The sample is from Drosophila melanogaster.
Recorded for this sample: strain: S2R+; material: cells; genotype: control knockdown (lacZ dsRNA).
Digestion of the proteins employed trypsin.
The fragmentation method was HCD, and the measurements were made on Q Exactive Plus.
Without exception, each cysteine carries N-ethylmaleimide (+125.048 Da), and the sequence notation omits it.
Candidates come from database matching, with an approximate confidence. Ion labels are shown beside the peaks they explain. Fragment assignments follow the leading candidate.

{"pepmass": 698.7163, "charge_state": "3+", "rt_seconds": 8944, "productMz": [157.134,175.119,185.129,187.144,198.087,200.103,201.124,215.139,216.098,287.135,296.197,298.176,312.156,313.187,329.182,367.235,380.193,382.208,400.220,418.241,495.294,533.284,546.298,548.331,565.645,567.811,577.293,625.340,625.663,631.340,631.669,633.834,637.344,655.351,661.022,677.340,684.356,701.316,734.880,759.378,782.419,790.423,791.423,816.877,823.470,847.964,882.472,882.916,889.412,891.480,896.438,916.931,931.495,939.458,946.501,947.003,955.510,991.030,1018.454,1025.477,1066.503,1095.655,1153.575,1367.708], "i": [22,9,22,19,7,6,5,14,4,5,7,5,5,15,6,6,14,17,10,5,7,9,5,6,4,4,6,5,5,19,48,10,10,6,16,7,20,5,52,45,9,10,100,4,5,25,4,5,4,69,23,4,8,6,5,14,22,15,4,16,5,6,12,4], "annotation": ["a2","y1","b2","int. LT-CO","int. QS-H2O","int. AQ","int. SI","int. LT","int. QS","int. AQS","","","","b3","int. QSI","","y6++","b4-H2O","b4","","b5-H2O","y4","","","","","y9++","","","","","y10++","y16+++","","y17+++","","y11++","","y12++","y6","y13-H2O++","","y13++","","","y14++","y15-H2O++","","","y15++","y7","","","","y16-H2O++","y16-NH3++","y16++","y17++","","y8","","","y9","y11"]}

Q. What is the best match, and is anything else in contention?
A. LAQSILTTLKEHPEAWTR (0.99)